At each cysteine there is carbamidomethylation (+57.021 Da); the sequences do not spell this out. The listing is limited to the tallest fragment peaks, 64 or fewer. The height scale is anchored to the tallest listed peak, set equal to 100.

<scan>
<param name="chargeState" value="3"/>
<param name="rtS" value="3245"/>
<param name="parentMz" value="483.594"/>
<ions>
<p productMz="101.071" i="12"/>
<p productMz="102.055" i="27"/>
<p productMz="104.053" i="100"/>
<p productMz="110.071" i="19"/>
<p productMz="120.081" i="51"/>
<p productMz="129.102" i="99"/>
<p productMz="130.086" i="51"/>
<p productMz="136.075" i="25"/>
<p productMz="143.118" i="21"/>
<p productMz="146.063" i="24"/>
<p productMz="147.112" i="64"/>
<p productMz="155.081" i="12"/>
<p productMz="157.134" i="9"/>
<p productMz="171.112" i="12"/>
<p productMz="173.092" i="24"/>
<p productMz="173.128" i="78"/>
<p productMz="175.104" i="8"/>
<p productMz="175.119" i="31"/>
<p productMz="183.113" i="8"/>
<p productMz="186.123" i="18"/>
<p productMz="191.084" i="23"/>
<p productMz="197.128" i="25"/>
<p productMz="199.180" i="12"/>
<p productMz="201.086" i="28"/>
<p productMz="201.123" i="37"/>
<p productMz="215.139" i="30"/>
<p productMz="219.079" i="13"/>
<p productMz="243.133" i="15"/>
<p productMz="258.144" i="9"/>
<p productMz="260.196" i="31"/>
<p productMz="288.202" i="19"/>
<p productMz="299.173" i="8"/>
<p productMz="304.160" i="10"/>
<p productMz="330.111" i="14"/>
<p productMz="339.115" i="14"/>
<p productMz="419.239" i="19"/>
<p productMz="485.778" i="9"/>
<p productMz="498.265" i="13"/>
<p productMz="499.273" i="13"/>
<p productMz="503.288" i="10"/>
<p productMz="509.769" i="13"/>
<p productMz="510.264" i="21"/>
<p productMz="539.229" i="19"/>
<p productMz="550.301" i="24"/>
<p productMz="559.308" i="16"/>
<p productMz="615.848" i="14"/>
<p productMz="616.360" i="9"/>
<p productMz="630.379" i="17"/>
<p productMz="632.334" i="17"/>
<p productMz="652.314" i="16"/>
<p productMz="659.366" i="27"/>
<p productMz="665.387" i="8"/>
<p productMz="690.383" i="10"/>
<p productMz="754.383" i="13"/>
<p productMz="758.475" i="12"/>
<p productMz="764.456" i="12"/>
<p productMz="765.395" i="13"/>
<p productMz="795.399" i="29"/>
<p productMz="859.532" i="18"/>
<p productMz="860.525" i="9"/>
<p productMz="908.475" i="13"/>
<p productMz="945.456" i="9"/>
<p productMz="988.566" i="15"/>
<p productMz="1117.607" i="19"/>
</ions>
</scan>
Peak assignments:
- y1 +K, 147.112
- y2 +L, 260.196
- y5 +EQI, 630.379
- y6 +K, 758.475
- y8 +ET, 988.566
- y9 +E, 1117.607
- y9^2, 559.308
- y10^2 +L, 615.848
- y11^2 +S, 659.366
- b2 +MS, 219.079
- y1-H2O, 129.102
- y1-NH3, 130.086
- y8-H2O^2, 485.778
- y9-H2O^2, 550.301
- a2, 191.084
- imm(Q), 101.071
- imm(E), 102.055
- imm(M), 104.053
Candidate: MSLEETKEQILK
Estimated confidence: almost certain, 99%
Also possible: none
Modified residues: none
Molecular formula: C62H109N15O22S
Calculated mass: 1447.7592 Da
Explained intensity: 41%
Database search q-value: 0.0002
Protein: G protein pathway suppressor 2 (GPS2, Q13227)
Species: Homo sapiens

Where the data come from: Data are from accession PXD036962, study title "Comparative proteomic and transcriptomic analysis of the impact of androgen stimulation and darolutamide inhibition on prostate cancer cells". The sample is from Homo sapiens. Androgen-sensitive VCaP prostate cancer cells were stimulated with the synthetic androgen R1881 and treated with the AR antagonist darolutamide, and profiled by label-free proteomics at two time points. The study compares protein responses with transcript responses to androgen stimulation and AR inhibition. The digesting enzyme was trypsin. Spectra were recorded on Q Exactive Plus using HCD fragmentation.